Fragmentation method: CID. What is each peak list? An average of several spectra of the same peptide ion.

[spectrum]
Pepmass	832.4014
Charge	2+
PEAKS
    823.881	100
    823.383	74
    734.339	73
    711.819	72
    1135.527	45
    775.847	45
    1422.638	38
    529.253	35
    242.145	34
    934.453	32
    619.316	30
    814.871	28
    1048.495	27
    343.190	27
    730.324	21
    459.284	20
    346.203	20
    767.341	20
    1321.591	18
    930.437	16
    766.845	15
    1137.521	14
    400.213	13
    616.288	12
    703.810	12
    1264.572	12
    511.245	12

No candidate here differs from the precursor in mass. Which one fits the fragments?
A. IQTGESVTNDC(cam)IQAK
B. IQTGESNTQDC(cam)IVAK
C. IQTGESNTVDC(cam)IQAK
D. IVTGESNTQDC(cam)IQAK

Result: C, IQTGESNTVDC(cam)IQAK.

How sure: 0.99
Fragment ions: {"parent-NH3^2": 823.881, "parent-H2O^2": 823.383, "y6": 734.339, "y13^2": 711.819, "y10": 1135.527, "y14^2": 775.847, "y13": 1422.638, "b5": 529.253, "b2": 242.145, "y8": 934.453, "y5": 619.316, "y9": 1048.495, "b3": 343.190, "b7": 730.324, "y4": 459.284, "y3": 346.203, "y14-NH3^2": 767.341, "y12": 1321.591, "b9": 930.437, "y14-H2O^2": 766.845, "b4": 400.213, "b6": 616.288, "y11": 1264.572, "b5-H2O": 511.245}